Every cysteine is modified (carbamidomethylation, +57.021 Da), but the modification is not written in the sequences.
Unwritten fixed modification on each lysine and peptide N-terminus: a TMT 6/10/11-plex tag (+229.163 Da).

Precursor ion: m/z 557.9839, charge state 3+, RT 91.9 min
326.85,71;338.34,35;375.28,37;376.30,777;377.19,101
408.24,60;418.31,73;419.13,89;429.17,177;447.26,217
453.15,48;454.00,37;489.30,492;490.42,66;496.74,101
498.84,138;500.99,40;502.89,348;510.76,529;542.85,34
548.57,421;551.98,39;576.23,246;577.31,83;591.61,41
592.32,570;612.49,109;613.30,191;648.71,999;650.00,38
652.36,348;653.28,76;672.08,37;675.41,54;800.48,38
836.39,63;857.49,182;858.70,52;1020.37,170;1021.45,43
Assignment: EALEQGYYIK
Est. probability: 99%
Chemical formula: C72[13C]8H124N14[15N]2O22
Bonds covered: 6 of 9
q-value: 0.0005
Order taken from the database: E1-E4
Annotated peaks:
mz,ion
326.85,y3(2+)
376.30,y1
377.19,y1 iso1
408.24,y4(2+)
429.17,b6(2+)
489.30,y2
490.42,y2 iso1
500.99,y6(2+)
510.76,b7(2+)
551.98,parent-H2O(3+)
592.32,b8(2+)
613.30,y8-NH3(2+) or y8-H2O(2+)
648.71,b9(2+)
652.36,y3
653.28,y3 iso1
800.48,b5
857.49,b6
1020.37,b7
1021.45,b7 iso1

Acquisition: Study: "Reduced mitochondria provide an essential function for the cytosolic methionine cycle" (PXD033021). The sample was obtained from Paratrimastix pyriformis. Sample details: material: cells; tmt channels: differential centrifugation subcellular fractions (LOPIT). The protease used was trypsin. Spectra were recorded on Orbitrap Fusion using CID fragmentation. Expect fragment mass errors of up to 0.5 m/z.